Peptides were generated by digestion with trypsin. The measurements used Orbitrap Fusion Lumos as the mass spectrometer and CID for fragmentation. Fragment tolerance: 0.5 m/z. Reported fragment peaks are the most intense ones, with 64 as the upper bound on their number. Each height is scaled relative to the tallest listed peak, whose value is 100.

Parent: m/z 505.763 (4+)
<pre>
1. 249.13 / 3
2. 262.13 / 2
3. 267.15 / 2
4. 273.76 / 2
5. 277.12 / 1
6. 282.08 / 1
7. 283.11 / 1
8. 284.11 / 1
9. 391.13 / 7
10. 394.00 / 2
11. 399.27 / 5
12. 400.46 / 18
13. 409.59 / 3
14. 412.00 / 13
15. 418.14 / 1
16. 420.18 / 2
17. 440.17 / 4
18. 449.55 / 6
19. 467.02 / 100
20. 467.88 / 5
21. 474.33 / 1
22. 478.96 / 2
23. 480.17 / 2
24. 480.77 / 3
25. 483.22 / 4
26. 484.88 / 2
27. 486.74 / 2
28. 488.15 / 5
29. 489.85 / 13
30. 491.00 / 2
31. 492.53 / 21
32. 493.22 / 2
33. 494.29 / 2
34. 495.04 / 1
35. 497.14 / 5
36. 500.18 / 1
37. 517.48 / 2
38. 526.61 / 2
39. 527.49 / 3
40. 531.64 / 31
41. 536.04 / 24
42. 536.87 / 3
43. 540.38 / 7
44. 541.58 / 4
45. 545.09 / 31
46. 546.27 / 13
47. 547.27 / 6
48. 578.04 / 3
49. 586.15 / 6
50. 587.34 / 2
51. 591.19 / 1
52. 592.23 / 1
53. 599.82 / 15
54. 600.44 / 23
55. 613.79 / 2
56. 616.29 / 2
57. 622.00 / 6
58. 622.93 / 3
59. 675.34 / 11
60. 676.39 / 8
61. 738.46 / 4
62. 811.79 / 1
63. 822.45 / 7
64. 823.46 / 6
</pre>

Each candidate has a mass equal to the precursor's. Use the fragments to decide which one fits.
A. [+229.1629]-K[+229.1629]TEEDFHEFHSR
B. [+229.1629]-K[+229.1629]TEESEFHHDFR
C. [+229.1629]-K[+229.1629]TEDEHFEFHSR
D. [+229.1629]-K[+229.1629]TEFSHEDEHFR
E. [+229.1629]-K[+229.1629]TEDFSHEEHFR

(C)
Matched b and y fragment ions: 15 for A, 7 for B, 21 for C, 8 for D and 7 for E.

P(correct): 99%
Peak identities:
mz,ion
262.13,y2
399.27,y3
675.34,y5
822.45,y6
412.00,y6++
545.09,y8++
467.02,b4++
531.64,b5++
599.82,b6++
492.53,b8+++
400.46,b6+++ or b3-H2O++